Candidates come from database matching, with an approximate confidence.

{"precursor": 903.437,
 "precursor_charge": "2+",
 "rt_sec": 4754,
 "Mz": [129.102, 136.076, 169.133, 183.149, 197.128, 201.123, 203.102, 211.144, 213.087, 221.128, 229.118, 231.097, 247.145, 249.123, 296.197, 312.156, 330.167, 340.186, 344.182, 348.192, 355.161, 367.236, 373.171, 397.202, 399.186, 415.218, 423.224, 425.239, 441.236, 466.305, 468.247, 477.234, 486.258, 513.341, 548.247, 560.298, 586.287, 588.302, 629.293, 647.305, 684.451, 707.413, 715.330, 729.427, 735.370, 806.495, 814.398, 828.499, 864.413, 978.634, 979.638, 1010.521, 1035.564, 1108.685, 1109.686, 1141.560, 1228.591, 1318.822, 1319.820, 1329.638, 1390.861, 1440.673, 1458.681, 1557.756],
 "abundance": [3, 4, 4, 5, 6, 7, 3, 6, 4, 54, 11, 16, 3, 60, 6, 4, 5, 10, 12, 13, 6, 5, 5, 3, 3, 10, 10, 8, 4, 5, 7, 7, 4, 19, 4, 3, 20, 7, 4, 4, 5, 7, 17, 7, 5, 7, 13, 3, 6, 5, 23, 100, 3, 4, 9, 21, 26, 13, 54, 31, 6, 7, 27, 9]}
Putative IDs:
- TFVETSMPVVEYFEK: 99%
Calculated monoisotopic mass: 1804.8593 Da
Matched intensity: 66%
Cleavages seen: 10 of 14
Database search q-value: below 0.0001
Protein: Uridylate kinase (SMACR_00632, A0A8S8ZXP7)
Position in protein: 285-299
Taxon: Sordaria macrospora
Neutral mass: 1804.859 Da
Fragment assignments: 129.102 y1-H2O, 136.076 Imm-Y, 169.133 int PV-CO, 197.128 int PV, 201.123 int VE-CO, 203.102 int ET-CO, 213.087 int ET-H2O, 221.128 a2, 229.118 int VE, 231.097 int ET, 247.145 int FV, 249.123 b2, 296.197 int PVV, 312.156 int VET-H2O, 330.167 int VET, 348.192 b3, 423.224 y3, 425.239 int PVVE, 477.234 b4, 586.287 y4, 588.302 int PVVEY, 647.305 b6-H2O, 715.330 y5, 735.370 int PVVEYF, 814.398 y6, 1010.521 y8, 1141.560 y9, 1228.591 y10, 1329.638 y11, 1440.673 y12-H2O, 1458.681 y12, 1557.756 y13

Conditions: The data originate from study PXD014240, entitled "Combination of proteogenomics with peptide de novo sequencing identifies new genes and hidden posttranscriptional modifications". This one is from Sordaria macrospora. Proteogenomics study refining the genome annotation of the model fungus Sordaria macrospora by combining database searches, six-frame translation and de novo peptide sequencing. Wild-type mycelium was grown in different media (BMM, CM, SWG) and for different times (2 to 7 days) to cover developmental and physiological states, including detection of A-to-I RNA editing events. Experimental condition: strain: R19027 (wild type); genotype: wild type; genome: PRJNA391581; material: mycelium; time: 7 days; medium: BMM liquid medium; method: trypsin digestion, pH 8. The enzyme used for digestion was trypsin.